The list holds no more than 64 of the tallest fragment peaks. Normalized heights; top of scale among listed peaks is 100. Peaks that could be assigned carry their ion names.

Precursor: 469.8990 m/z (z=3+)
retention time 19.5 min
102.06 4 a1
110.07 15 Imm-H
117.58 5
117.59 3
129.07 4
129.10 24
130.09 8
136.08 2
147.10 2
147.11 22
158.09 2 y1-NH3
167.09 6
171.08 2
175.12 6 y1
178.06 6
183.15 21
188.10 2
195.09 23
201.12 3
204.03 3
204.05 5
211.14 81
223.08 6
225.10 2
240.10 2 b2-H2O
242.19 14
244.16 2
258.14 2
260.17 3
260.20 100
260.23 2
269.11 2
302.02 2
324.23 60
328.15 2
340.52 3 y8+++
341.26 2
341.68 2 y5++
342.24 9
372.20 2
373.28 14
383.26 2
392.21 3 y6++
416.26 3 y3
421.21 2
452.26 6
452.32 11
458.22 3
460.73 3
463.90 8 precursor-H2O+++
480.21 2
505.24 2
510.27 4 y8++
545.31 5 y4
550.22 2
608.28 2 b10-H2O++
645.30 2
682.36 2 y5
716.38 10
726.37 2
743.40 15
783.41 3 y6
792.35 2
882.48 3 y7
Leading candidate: EQMHVTHEQIR, high
Mods: none; Elemental formula: C58H94N20O19S; Monoisotopic mass: 1406.6725 Da; Error: +1.9 ppm; Share of listed intensity explained: 12%; Bond coverage: 7 of 10; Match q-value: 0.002; Protein match: Titin (TTN, Q8WZ42); Precursor neutral mass: 1406.675 Da; Order not fixed by the main ion series: E1-M3, Q9-I10

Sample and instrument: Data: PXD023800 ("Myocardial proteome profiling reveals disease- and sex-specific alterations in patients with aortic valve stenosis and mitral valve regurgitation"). Biological source: Homo sapiens. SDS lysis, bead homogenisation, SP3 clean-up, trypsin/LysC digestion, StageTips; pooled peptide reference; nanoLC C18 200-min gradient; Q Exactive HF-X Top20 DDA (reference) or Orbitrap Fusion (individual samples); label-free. Conditions of this sample: run type: pooled QC; method: Q Exactive HF-X, label-free data-dependent acquisition, unfractionated. The proteins had been digested by trypsin. Fragment ions were generated by HCD.